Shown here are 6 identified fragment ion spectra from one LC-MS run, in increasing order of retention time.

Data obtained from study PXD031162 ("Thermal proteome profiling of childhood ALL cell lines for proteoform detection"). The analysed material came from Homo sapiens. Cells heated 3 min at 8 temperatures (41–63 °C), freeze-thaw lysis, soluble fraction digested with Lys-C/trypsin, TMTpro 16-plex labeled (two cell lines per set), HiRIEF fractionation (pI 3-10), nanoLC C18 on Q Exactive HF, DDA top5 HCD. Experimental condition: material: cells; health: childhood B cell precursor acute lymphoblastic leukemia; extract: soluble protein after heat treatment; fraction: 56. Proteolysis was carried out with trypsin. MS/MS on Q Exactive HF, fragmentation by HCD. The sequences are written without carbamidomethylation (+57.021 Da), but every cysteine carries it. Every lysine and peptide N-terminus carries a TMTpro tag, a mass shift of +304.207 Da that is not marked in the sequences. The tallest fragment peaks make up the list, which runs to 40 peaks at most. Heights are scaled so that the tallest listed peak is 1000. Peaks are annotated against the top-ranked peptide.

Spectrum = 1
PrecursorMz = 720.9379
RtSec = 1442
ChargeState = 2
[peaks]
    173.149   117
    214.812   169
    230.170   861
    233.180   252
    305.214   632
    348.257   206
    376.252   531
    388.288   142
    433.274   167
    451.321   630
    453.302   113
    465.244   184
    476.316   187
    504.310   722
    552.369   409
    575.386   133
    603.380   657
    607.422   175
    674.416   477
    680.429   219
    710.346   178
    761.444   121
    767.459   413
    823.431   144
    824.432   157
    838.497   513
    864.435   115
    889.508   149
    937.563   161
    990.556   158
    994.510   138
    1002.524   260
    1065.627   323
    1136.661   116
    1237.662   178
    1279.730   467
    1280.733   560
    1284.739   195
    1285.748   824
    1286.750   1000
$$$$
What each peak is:
y1 +K 451.32
y2 +T 552.37
y3 +Q 680.43
y4 +S 767.46
y5 +A 838.50
y6 +V 937.56
y8 +GA 1065.63
b1 +A 376.25
b2 +G 433.27
b3 +A 504.31
b4 +V 603.38
b5 +A 674.42
b6 +S 761.44
b7 +Q 889.51
b8 +T 990.56
a1 348.26
a3 476.32
a4 575.39
cleaved tag 305.21
Peptide call: AGAVASQTK
P(correct): 0.99
Other contenders: nothing close

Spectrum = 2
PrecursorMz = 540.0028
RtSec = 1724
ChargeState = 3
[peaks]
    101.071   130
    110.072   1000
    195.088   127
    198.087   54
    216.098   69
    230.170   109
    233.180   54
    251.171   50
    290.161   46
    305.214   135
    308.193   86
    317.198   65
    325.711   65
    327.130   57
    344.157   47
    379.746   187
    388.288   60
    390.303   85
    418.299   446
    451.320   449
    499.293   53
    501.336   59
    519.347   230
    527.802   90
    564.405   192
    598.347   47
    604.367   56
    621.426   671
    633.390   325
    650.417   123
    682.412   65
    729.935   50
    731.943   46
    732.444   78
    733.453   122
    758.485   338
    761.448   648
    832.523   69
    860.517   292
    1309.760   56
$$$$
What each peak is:
y1 +K 451.32
y2 +L 564.41
y3 +G 621.43
y4 +H 758.49
y4²⁺ 379.75
b1 +I 418.30
b2 +T 519.35
b3 +N 633.39
b4 +Q 761.45
b5 +V 860.52
b6²⁺ +H 499.29
b7²⁺ +G 527.80
b2-H2O 501.34
a1 390.30
a4 733.45
a5 832.52
internal HG 195.09
internal TN-H2O 198.09
internal TN 216.10
internal TNQ 344.16
Q immonium 101.07
H immonium 110.07
cleaved tag 305.21
Peptide call: ITNQVHGLK
P(correct): 0.99
Other contenders: nothing close

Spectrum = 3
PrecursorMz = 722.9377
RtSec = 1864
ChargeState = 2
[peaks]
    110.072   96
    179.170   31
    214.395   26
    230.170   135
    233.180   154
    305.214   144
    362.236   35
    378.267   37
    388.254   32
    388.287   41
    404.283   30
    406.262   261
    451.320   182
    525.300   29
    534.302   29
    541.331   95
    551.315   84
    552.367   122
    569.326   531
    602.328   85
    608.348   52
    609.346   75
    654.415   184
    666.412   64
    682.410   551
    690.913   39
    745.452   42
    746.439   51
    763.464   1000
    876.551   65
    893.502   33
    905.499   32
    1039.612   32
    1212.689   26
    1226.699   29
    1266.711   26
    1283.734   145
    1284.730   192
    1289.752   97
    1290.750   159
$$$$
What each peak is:
y1 +K 451.32
y2 +T 552.37
y3 +N 666.41
y4 +P 763.46
y5 +I 876.55
y6 +Y 1039.61
b1 +T 406.26
b2 +Y 569.33
b3 +I 682.41
b5 +PN 893.50
y4-H2O 745.45
y4-NH3 746.44
b2-H2O 551.32
a1 378.27
a2 541.33
a3 654.42
cleaved tag 305.21
Peptide call: TYIPNTK
P(correct): 0.99
Other contenders: nothing close

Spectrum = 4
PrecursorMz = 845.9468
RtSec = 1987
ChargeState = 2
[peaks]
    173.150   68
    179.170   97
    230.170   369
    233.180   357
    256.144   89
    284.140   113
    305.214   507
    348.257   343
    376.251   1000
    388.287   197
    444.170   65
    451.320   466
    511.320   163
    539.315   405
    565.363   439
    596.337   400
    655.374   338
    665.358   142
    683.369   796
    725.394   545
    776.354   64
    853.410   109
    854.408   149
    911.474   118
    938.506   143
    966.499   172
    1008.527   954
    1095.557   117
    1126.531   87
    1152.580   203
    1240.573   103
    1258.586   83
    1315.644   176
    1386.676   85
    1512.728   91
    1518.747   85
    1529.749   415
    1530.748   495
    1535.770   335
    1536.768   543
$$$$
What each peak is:
y1 +K 451.32
y2 +N 565.36
y3 +C 725.39
y4 +W 911.47
y5 +P 1008.53
y6 +S 1095.56
y7 +G 1152.58
y8 +Y 1315.64
b1 +A 376.25
b2 +Y 539.32
b3 +G 596.34
b4 +S 683.37
b6 +PW 966.50
b7 +C 1126.53
b8 +N 1240.57
b4-H2O 665.36
a1 348.26
a2 511.32
a4 655.37
a6 938.51
internal PW-CO 256.14
internal PW 284.14
internal PWC 444.17
cleaved tag 305.21
Peptide call: AYGSPWCNK
P(correct): 0.99
Other contenders: nothing close

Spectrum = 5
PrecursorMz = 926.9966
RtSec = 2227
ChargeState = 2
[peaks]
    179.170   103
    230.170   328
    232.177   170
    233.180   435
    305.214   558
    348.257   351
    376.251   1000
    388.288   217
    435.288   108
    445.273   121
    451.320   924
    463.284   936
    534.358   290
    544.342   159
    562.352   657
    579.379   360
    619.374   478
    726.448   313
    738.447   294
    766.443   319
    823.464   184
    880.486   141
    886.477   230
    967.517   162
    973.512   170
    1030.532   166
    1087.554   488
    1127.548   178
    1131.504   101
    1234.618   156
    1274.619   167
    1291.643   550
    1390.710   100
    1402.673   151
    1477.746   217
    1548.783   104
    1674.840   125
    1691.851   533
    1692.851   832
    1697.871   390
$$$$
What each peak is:
y1 +K 451.32
y2 +Q 579.38
y3 +F 726.45
y4 +C 886.48
y5 +S 973.51
y6 +G 1030.53
y7 +G 1087.55
y8 +F 1234.62
y9 +G 1291.64
y10 +V 1390.71
y11 +S 1477.75
b1 +A 376.25
b2 +S 463.28
b3 +V 562.35
b4 +G 619.37
b5 +F 766.44
b6 +G 823.46
b7 +G 880.49
b8 +S 967.52
b9 +C 1127.55
b10 +F 1274.62
b11 +Q 1402.67
b2-H2O 445.27
b3-H2O 544.34
a1 348.26
a2 435.29
a3 534.36
a5 738.45
cleaved tag 305.21
Peptide call: ASVGFGGSCFQK
P(correct): 0.99
Other contenders: nothing close

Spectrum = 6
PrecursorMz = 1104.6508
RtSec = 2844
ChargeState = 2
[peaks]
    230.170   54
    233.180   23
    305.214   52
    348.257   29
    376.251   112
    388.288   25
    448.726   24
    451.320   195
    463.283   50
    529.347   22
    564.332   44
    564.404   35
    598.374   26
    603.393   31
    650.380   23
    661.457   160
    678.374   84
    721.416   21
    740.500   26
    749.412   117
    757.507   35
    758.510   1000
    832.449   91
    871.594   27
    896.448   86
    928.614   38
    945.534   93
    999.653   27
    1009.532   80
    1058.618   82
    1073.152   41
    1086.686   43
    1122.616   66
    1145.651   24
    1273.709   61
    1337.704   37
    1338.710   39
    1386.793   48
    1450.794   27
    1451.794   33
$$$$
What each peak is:
y1 +K 451.32
y2 +L 564.40
y3 +P 661.46
y4 +P 758.51
y5 +L 871.59
y6 +G 928.61
y7 +A 999.65
y8 +S 1086.69
b1 +A 376.25
b2 +S 463.28
b3 +T 564.33
b4 +N 678.37
b5 +A 749.41
b6 +M(+15.99) 896.45
b7 +L 1009.53
b8 +I 1122.62
b11 +SAG 1337.70
b12 +L 1450.79
y4-H2O 740.50
b6-CH4SO 832.45
b7-CH4SO 945.53
b8-CH4SO 1058.62
b9-CH4SO 1145.65
b11-CH4SO 1273.71
b12-CH4SO 1386.79
a1 348.26
a4 650.38
a5 721.42
cleaved tag 305.21
b11 13C 1338.71
b12 13C 1451.79
Peptide call: ASTNAM(+15.99)LISAGLPPLK
P(correct): 0.99
Other contenders: nothing close